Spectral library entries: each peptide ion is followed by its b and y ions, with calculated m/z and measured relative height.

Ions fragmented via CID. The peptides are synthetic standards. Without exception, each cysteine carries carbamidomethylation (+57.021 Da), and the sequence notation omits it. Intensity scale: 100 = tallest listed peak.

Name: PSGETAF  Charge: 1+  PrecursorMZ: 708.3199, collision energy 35
> 543.241 (100.00) = b6
> 371.156 (62.01) = b4
> 472.204 (26.00) = b5
> 524.235 (5.00) = y5
> 611.267 (4.00) = y6
> 242.114 (3.00) = b3
> 338.171 (2.00) = y3
> 467.214 (1.00) = y4

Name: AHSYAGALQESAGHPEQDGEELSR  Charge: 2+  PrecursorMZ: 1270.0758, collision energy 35
> 1159.523 (100.00) = y10
> 690.342 (52.93) = y6
> 1380.629 (44.70) = b14
> 1353.603 (30.59) = y12
> 1028.480 (12.94) = b10
> 1511.672 (12.94) = y14
> 1849.810 (11.77) = b18
> 1296.582 (10.59) = y11
> 933.427 (9.41) = y8
> 1243.570 (9.41) = b13
> 1186.549 (8.23) = b12
> 1424.640 (8.23) = y13
> 504.278 (7.06) = y4
> 658.294 (7.06) = b7
> 771.378 (7.06) = b8
> 899.437 (7.06) = b9
> 1640.715 (7.06) = y15
> 1115.512 (5.88) = b11
> 805.369 (4.71) = y7
> 1040.980 (4.71) = y20^2
> 1768.773 (4.71) = y16
> 530.236 (3.53) = b5
> 1005.462 (3.53) = y19^2
> 1606.724 (3.53) = b16
> 375.235 (2.35) = y3
> 1062.470 (2.35) = y9
> 1734.783 (2.35) = b17
> 1881.857 (2.35) = y17
> 587.257 (1.18) = b6
> 820.861 (1.18) = y15^2

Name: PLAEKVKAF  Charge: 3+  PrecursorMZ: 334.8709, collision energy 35
> 453.276 (100.00) = y8^2
> 319.697 (52.00) = b6^2
> 396.734 (52.00) = y7^2
> 464.287 (30.00) = y4
> 183.113 (29.00) = y3^2
> 296.694 (20.00) = y5^2
> 411.224 (20.00) = b4
> 211.144 (18.01) = b2
> 166.086 (17.00) = y1
> 365.218 (17.00) = y3
> 232.647 (15.00) = y4^2
> 419.263 (14.00) = b8^2
> 282.181 (12.00) = b3
> 383.745 (12.00) = b7^2
> 539.319 (7.00) = b5
> 237.123 (6.00) = y2
> 270.163 (4.00) = b5^2
> 592.382 (4.00) = y5
> 361.216 (2.00) = y6^2
> 638.387 (2.00) = b6
> 721.424 (1.00) = y6

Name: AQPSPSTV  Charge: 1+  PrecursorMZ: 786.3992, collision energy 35
> 587.304 (100.00) = y6
> 403.219 (18.99) = y4
> 669.320 (9.00) = b7
> 568.273 (2.00) = b6
> 384.188 (1.00) = b4